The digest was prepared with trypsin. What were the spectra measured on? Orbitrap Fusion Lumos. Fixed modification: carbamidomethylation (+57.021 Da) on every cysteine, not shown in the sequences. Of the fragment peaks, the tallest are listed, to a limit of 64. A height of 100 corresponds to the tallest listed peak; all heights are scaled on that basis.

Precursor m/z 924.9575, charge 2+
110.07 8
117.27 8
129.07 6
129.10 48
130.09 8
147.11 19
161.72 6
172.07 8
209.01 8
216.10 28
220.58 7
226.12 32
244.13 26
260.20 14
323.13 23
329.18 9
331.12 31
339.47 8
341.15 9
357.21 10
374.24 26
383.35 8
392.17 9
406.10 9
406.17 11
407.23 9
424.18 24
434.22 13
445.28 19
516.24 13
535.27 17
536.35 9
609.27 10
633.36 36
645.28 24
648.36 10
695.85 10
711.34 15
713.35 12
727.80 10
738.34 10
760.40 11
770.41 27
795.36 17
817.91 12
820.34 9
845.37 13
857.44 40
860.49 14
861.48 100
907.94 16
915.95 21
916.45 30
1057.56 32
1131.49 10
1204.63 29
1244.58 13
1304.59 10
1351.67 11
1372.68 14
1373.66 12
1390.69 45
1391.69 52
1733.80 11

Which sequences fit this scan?
TNDKGEFSLSHSTANLK
Probability correct: 0.99

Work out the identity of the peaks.
imm H (110.07); y1-H2O (129.10); y1-NH3 (130.09); y1 (147.11); b2 (216.10); int(DK) (244.13); y2 (260.20); b3 (331.12); y3-NH3 (357.21); y3 (374.24); y4 (445.28); b5 (516.24); y6 (633.36); b6 (645.28); y13²⁺ (695.85); b14²⁺ (738.34); y7 (770.41); b15²⁺ (795.36); y8 (857.44); precursor-H2O²⁺ (915.95); precursor-NH3²⁺ (916.45); y10 (1057.56); y11 (1204.63); y13-H2O (1372.68); y13-NH3 (1373.66); y13 (1390.69); y13+i (1391.69)

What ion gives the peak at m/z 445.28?
The annotation at m/z 445.28 is y4, which stands for the last 4 residues (ANLK), charge 1+.

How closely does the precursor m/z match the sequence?
The deviation from the calculated m/z of 924.9580 is -0.5 ppm.

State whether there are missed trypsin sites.
1 found, after K4.

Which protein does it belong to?
Collagen-binding protein (CTM59_07525, A0A2M8TJ92), residues 75 to 91 (other genes whose proteins hold it: 12).